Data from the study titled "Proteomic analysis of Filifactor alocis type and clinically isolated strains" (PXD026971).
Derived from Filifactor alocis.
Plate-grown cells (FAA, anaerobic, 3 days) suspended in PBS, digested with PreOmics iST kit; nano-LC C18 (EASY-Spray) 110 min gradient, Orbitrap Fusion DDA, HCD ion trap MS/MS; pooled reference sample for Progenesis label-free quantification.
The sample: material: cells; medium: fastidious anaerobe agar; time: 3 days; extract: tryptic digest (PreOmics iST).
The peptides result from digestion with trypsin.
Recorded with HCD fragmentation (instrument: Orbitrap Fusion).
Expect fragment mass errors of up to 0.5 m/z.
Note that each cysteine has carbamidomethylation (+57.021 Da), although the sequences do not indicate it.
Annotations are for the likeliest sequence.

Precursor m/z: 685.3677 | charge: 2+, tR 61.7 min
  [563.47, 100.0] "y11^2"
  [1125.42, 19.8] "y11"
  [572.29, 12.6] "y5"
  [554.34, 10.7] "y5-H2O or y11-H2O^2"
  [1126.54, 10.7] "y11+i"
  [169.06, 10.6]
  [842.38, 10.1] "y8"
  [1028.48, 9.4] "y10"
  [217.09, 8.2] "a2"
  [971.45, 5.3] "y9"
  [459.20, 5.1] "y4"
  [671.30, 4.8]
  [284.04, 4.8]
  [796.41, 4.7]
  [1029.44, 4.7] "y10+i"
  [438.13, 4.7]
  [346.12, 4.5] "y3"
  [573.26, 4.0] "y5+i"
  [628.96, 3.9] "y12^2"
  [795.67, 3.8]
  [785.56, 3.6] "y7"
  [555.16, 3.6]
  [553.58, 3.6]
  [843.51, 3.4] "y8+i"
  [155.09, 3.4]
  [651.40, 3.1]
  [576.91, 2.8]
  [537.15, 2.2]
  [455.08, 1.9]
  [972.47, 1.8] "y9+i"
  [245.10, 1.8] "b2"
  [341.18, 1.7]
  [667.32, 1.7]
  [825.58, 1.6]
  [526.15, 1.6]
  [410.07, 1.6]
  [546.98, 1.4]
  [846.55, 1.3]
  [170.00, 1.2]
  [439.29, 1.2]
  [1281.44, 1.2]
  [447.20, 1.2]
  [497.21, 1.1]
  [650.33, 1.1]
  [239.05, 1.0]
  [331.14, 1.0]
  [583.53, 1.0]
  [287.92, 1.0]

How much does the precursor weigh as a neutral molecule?
That works out to 1368.721 Da: (m/z − 1.00728) × 2.

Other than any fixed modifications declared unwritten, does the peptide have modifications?
Nope.

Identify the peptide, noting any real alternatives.
  LMPGEGNVLINGR (confident)